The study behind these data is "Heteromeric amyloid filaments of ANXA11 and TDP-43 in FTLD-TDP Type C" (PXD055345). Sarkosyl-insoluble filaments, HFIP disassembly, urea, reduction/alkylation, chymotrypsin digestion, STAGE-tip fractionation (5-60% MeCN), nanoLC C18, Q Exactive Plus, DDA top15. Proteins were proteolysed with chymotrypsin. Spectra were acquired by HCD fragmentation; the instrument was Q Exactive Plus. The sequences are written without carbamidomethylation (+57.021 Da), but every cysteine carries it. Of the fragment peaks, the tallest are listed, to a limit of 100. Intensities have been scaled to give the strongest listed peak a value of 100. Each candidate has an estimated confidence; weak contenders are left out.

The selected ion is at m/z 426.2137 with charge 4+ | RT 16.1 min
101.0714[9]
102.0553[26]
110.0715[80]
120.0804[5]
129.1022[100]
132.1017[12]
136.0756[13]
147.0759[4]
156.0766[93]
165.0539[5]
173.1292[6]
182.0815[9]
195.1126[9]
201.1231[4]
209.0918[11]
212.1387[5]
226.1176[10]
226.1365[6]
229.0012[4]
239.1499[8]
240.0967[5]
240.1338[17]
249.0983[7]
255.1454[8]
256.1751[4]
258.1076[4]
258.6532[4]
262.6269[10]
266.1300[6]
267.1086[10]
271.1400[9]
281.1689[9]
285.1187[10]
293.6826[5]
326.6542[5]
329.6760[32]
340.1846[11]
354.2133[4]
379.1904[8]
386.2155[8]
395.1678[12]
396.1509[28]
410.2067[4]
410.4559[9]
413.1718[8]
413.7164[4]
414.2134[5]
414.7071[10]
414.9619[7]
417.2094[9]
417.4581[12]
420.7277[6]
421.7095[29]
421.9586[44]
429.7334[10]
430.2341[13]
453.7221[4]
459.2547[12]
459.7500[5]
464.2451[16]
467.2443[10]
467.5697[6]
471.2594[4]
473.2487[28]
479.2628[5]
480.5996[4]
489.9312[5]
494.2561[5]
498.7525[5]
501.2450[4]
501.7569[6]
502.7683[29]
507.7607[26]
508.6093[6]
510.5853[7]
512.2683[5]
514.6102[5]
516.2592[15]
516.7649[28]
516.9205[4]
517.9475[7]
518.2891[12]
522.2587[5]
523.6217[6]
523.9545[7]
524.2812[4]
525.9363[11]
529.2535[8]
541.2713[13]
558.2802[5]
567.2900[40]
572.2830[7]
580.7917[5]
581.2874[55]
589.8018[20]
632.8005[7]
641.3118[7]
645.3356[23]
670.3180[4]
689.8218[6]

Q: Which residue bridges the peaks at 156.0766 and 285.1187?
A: Gap of 129.0421 observed, consistent with residue mass 129.0426 for glutamate (E).

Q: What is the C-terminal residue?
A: Residue: histidine (H).

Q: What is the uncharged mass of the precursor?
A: 1700.826 Da, where the mass equals 4 times (m/z − 1.00728).

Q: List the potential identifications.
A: VRMRDLSSSEKQEH, probability 0.99

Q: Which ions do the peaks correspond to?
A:
101.0714	imm(Q)
102.0553	imm(E)
110.0715	imm(H)
120.0804	b2-NH3++
156.0766	y1
173.1292	internal-LS-CO
201.1231	internal-LS
239.1499	b2-NH3
240.0967	internal-QE-H2O
256.1751	b2
258.1076	internal-QE
262.6269	y4-NH3++
267.1086	y2-H2O
271.1400	y4++
285.1187	y2
326.6542	y5-H2O++
329.6760	b5++
386.2155	b6++
395.1678	y3-H2O
396.1509	y3-NH3
413.1718	y3
420.7277	b7-H2O++
421.7095	parent-H2O++++
421.9586	parent-NH3++++
429.7334	b7++
464.2451	b8-H2O++
473.2487	b8++
507.7607	b9-H2O++
516.2592	b13+++
516.7649	b9++
541.2713	y4
572.2830	b10-H2O++
581.2874	b10++
641.3118	b5-NH3
645.3356	b11++
670.3180	y5

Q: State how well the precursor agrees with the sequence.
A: The error is -0.4 ppm, given a calculated m/z of 426.2139.

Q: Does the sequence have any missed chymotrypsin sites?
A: Cleavage was missed after L6, for a total of 1.